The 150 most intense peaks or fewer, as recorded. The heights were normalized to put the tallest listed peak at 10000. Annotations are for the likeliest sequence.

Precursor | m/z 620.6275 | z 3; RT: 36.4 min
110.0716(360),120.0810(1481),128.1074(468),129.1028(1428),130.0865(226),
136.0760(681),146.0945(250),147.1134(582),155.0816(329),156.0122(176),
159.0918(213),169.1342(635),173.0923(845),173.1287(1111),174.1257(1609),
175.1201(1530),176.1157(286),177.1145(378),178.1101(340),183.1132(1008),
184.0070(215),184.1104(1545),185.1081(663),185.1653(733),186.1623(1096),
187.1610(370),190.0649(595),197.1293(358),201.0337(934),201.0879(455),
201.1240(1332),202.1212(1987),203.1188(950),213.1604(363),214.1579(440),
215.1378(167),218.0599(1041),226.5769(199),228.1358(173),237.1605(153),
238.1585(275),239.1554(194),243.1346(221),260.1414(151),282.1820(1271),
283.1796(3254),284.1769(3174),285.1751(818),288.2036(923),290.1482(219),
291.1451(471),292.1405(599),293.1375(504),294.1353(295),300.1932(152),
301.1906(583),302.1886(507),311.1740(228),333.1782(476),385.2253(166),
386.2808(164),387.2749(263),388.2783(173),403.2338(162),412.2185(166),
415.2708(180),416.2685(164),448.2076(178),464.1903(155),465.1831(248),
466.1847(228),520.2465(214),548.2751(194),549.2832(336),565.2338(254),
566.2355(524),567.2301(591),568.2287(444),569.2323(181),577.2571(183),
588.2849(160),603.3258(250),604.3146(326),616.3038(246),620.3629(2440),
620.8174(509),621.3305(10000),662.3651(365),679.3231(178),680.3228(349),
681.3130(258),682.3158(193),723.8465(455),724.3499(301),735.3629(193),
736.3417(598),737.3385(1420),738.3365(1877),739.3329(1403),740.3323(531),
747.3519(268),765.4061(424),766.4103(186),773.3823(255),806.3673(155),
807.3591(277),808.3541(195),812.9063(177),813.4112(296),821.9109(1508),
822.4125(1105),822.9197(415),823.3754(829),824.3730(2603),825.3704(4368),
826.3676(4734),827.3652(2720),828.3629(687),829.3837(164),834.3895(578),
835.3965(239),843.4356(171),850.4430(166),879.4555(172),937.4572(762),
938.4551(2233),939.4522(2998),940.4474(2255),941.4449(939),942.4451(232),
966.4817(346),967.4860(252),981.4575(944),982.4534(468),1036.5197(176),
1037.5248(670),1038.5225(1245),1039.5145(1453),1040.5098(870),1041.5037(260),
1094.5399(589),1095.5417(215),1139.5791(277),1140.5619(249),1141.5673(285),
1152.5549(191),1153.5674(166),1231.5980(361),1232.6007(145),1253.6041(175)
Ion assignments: 147.1134 [y1], 333.1782 [y3], 448.2076 [y4], 747.3519 [y7], 834.3895 [y8], 981.4575 [y9], 1094.5399 [y10], 1231.5980 [y11], 616.3038 [y11(2+)], 723.8465 [y13(2+)], 773.3823 [y14(2+)], 821.9109 [y15(2+)], 548.2751 [y15(3+)], 218.0599 [b2], 129.1028 [y1-H2O], 130.0865 [y1-NH3], 812.9063 [y15-H2O(2+)], 190.0649 [a2], 110.0716 [H immonium], 120.0810 [F immonium], 724.3499 [y13(2+) isotope], 813.4112 [y15-H2O(2+) isotope], 822.4125 [y15(2+) isotope], 822.9197 [y15(2+) 2nd isotope], 835.3965 [y8 isotope], 982.4534 [y9 isotope], 1095.5417 [y10 isotope], 1232.6007 [y11 isotope]
Interpretation: GC[Carbamidomethyl]PVNTHLFSGIEDGEK 0.90
Modifications: carbamidomethylation on C2
Chemical formula: C79H122N22O28S
Precursor error: +4.7 ppm
Intensity explained: 14%
Bonds covered: 11 of 16
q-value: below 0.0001
Stretches of unproven order: G1-C2, N5-T6, G11-E13, G15-E16

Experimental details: Derived from Arabidopsis thaliana. Conditions of this sample: strain: Col-0; genotype: wild type; treatment: 15N metabolic labelling. The digesting enzyme was trypsin. The instrument in this experiment was Orbitrap Exploris 240; ions were fragmented by HCD.